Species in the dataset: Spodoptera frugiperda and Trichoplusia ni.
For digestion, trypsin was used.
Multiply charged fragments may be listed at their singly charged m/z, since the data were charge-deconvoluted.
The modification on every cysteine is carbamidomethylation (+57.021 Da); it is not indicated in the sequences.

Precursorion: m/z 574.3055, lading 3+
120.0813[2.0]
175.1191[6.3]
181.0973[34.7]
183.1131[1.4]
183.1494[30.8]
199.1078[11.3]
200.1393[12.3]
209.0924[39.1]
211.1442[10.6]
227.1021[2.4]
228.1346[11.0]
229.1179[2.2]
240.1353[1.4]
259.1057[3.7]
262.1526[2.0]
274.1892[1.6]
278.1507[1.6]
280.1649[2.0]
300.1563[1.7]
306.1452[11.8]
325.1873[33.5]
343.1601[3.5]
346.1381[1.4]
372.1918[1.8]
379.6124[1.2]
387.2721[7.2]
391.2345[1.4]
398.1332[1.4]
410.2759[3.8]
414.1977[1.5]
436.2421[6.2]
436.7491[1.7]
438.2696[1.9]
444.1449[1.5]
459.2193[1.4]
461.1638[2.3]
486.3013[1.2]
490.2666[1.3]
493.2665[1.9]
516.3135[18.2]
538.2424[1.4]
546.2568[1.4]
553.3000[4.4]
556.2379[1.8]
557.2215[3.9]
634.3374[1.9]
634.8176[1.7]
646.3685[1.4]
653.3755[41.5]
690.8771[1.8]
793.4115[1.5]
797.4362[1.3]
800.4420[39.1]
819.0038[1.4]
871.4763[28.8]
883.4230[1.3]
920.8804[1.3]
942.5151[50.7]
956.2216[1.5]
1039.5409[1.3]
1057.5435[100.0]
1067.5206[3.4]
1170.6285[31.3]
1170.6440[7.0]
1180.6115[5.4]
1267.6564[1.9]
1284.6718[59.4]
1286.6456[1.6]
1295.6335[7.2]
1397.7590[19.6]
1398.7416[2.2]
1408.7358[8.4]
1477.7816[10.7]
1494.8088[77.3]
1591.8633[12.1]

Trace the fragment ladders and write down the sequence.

The precursor sits at m/z 574.3055 with charge 3+, so the neutral mass is 1719.895 Da.

y series | from C-terminus | start H2O + H+ (19.018):
y1 175.1191: +156.1013 = R
y2 274.1892: +99.0701 = V
y3 387.2721: +113.0829 = L/I
y4 516.3135: +129.0414 = E
y5 653.3755: +137.0620 = H
y6 800.4420: +147.0665 = F
y7 871.4763: +71.0343 = A
y8 942.5151: +71.0388 = A
y9 1057.5435: +115.0284 = D
y10 1170.6285: +113.0850 = L/I
y11 1284.6718: +114.0433 = N
y12 1397.7590: +113.0872 = L/I
y13 1494.8088: +97.0498 = P
y14 1591.8633: +97.0545 = P
What is left from the last y ion to MH+: 129.04 = E

Peptide match EPPLNIDAAFHELVR; calc. mass 1719.894 Da. The steps do not tell L from I, so the letters chosen there are not shown by the ladders.

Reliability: 99%
Interpreted peaks: imm. F = 120.08; y(1) = 175.12; internal PL-28 = 183.15; a(2) = 199.11; internal LN-28 = 200.14; b(2)-18 = 209.09; internal PL = 211.14; b(2) = 227.10; internal LN = 228.13; internal ID = 229.12; y(2) = 274.19; internal IDA = 300.16; b(3)-18 = 306.15; internal PLN = 325.19; internal NID = 343.16; y(3) = 387.27; internal NIDA = 414.20; y(7)^2+ = 436.24; internal PLNI = 438.27; y(4) = 516.31; internal PLNID = 553.30; y(5) = 653.38; y(6) = 800.44; y(7) = 871.48; y(8) = 942.52; y(9)-18 = 1039.54; y(9) = 1057.54; y(10) = 1170.63; y(11)-17 = 1267.66; y(11) = 1284.67; y(12) = 1397.76; y(13)-17 = 1477.78; y(13) = 1494.81; y(14) = 1591.86